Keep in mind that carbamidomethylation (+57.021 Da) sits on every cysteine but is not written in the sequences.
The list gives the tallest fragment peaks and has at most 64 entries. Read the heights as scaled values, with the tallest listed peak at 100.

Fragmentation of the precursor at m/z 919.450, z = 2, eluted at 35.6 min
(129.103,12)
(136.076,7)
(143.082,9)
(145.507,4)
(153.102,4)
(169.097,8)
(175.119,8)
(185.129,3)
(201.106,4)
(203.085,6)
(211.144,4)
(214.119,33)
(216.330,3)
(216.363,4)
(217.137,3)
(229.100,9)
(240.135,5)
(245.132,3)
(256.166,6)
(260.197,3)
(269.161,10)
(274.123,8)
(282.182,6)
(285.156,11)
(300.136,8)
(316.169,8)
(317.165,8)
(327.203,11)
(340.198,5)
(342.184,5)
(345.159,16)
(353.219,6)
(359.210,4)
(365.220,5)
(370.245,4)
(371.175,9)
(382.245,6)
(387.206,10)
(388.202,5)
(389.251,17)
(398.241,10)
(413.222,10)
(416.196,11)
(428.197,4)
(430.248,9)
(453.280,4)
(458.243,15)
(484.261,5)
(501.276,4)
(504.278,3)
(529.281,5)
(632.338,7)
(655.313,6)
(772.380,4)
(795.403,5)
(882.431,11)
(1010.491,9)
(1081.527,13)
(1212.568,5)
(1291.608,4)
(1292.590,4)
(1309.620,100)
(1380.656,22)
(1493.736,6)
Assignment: AAAMLAPMAQSYGADLTR (confidence 99%)
Theoretical neutral mass: 1836.8862 Da
Intensity explained: 73%
From protein: Integrin linked protein kinase (EmuJ_000954100, A0A068YEV4)
Residues: 145-162
Species: Echinococcus multilocularis
Measured neutral mass: 1836.885 Da
Order not shown by the fragments: G13-A14, L16-T17
Explained peaks:
(129.103,12) [none]
(136.076,7) [imm. Y]
(143.082,9) [b2]
(145.507,4) [none]
(153.102,4) [none]
(169.097,8) [internal-AP]
(175.119,8) [y1]
(185.129,3) [internal-LA]
(201.106,4) [internal-PM-CO]
(203.085,6) [internal-AM]
(211.144,4) [none]
(214.119,33) [b3]
(216.330,3) [none]
(216.363,4) [none]
(217.137,3) [internal-ML-CO]
(229.100,9) [internal-PM]
(240.135,5) [none]
(245.132,3) [internal-ML]
(256.166,6) [none]
(260.197,3) [none]
(269.161,10) [none]
(274.123,8) [internal-AAM]
(282.182,6) [internal-LAP]
(285.156,11) [none]
(300.136,8) [internal-APM]
(316.169,8) [internal-AML]
(317.165,8) [a4]
(327.203,11) [none]
(340.198,5) [none]
(342.184,5) [none]
(345.159,16) [b4]
(353.219,6) [none]
(359.210,4) [none]
(365.220,5) [none]
(370.245,4) [none]
(371.175,9) [internal-APMA]
(382.245,6) [none]
(387.206,10) [internal-AAML]
(388.202,5) [none]
(389.251,17) [y3]
(398.241,10) [none]
(413.222,10) [internal-MLAP]
(416.196,11) [none]
(428.197,4) [internal-PMAQ]
(430.248,9) [a5]
(453.280,4) [none]
(458.243,15) [b5]
(484.261,5) [none]
(501.276,4) [none]
(504.278,3) [y4]
(529.281,5) [b6]
(632.338,7) [y6]
(655.313,6) [y12²⁺]
(772.380,4) [none]
(795.403,5) [y7]
(882.431,11) [y8]
(1010.491,9) [y9]
(1081.527,13) [y10]
(1212.568,5) [y11]
(1291.608,4) [y12-H2O]
(1292.590,4) [y12-NH3]
(1309.620,100) [y12]
(1380.656,22) [y13]
(1493.736,6) [y14]

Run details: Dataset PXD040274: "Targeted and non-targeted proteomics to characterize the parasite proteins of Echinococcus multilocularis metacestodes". Species of origin: Echinococcus multilocularis. The sample: material: metacestode vesicle tissue; method: nanoLC C18, Q Exactive, data-dependent label-free. Proteins were proteolysed with trypsin. Dissociation method: HCD.